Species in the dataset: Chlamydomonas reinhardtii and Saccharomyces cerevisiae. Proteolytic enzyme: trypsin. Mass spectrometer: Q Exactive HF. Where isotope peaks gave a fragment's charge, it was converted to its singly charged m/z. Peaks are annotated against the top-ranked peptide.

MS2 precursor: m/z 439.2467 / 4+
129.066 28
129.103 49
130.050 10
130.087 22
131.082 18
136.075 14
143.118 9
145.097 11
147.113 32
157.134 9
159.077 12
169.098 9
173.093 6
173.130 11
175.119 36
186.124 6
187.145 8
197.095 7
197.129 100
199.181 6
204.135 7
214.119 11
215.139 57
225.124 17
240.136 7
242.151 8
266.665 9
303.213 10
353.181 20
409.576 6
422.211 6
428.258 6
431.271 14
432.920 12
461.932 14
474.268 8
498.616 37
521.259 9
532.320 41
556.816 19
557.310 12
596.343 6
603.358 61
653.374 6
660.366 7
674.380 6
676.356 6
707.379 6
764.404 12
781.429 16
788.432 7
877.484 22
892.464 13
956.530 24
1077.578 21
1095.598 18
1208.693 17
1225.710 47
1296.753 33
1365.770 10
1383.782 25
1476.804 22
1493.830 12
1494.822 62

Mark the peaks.
ion	m/z
y1 +R	175.12
y2 +K	303.21
y3 +Q	431.27
y4 +T	532.32
y4^2+	266.67
y5 +A	603.36
y7 +GQ	788.43
y9 +PA	956.53
y10^2+ +R	556.82
y11 +I	1225.71
y12 +A	1296.75
y12^3+	432.92
y13 +S	1383.78
y13^3+	461.93
y10-17	1095.60
y11-17	1208.69
y13-18	1365.77
y14-18	1493.83
y14-17	1494.82
b2-18	225.12
b3-18	353.18
b7-17	781.43
b8-18	877.48
a2	215.14
internal AG	129.07
internal SA-28	131.08
internal AT-28	145.10
internal SA	159.08
internal PA	169.10
internal AT	173.09
internal IQ	242.15
internal SAIR	428.26

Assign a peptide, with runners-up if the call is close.
EIQSAIRPAGQATQKR (0.99)